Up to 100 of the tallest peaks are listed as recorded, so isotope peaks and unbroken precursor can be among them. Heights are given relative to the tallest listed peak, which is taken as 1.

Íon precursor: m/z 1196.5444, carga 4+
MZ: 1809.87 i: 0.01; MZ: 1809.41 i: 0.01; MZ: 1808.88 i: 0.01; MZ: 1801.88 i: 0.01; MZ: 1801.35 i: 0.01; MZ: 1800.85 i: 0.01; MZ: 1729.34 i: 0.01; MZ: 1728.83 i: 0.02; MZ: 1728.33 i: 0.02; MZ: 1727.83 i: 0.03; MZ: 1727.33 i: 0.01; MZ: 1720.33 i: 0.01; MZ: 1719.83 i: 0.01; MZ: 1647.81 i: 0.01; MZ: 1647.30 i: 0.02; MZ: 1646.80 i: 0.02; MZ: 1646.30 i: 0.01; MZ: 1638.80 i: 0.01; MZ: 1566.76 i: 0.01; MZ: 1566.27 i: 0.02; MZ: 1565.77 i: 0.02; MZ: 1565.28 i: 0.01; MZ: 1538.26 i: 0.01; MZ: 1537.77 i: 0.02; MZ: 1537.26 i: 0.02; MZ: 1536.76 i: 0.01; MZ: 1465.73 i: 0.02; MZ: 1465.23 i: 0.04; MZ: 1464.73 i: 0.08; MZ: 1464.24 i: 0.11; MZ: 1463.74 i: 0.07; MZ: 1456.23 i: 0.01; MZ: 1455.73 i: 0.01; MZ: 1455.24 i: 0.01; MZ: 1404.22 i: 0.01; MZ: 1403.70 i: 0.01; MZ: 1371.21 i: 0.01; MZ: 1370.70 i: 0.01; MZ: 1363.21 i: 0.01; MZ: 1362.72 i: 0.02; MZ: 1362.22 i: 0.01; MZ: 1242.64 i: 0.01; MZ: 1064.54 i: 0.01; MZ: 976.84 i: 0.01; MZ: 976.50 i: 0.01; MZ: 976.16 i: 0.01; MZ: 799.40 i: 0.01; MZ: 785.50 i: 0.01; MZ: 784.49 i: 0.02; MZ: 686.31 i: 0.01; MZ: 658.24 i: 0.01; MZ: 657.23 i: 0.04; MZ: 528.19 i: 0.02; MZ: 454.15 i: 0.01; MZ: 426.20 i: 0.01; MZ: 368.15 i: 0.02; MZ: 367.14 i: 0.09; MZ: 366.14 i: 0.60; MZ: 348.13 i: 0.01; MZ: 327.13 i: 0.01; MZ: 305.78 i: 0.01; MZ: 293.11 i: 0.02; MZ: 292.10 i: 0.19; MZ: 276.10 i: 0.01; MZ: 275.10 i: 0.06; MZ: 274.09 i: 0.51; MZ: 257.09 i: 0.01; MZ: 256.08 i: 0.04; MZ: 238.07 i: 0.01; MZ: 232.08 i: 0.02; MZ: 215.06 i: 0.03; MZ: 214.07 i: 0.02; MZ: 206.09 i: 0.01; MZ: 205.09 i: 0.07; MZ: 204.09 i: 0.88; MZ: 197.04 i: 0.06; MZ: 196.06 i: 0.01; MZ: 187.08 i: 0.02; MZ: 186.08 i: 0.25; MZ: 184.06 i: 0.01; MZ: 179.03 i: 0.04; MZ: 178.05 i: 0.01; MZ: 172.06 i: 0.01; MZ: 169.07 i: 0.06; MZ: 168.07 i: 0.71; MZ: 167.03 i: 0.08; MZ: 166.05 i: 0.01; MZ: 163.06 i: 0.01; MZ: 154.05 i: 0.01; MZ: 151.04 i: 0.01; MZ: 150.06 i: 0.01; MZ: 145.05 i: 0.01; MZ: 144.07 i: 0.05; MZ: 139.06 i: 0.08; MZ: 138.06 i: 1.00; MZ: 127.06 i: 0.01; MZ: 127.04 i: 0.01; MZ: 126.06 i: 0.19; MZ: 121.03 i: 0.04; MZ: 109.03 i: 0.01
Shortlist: none found
Observed mass: 4782.148 Da

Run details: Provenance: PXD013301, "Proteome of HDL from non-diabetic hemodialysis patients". Species of origin: Homo sapiens. Sample details: material: HDL from plasma; clinical group: hemodialysis, non-diabetic. The proteins underwent trypsin digestion. Acquisition instrument: Q Exactive.